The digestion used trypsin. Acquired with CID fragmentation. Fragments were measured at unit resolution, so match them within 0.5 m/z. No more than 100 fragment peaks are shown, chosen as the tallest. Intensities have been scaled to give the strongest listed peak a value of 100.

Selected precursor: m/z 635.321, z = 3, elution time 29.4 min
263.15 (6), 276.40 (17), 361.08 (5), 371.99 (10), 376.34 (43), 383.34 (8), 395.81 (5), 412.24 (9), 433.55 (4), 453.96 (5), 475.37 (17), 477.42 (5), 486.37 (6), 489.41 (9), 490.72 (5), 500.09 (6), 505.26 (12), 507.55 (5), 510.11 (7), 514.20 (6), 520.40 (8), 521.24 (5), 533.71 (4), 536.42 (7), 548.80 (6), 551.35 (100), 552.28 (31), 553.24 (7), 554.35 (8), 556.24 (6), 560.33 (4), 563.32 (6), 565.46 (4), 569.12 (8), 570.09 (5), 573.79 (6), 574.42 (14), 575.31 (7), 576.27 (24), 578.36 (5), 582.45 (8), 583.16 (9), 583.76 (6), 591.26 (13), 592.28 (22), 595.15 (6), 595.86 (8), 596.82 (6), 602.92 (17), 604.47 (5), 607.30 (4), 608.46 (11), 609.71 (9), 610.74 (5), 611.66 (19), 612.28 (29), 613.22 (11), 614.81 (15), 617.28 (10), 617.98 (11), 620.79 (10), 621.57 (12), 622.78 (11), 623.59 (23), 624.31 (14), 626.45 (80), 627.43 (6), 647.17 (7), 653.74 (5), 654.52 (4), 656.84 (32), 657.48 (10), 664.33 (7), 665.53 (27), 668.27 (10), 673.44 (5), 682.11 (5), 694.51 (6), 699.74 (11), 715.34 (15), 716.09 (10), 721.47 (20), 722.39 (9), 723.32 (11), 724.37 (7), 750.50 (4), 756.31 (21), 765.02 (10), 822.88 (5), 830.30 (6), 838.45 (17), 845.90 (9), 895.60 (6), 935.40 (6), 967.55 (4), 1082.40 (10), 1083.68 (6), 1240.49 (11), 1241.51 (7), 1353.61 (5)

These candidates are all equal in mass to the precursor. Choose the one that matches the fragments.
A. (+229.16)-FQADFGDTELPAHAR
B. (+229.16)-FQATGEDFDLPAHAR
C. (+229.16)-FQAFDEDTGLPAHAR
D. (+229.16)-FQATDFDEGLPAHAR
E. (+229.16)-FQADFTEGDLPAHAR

Best fit: C
Compare the matched b and y ions: 14 for A, 11 for B, 19 for C, 12 for D and 13 for E.

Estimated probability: 0.99
Peak labels:
- 551.35: y5
- 552.28: y5 isotope
- 576.27: b3
- 592.28: b8++
- 721.47: y7
- 838.45: b5
- 276.40: y5++
- 591.26: y11++
- 505.26: b2
- 1240.49: b9
- 723.32: b4
- 1082.40: b7
- 668.27: b10-H2O++
- 620.79: b9++
- 722.39: y7 isotope
- 383.34: y3
- 1241.51: b9 isotope
- 664.33: y6
- 1353.61: b10
- 967.55: b6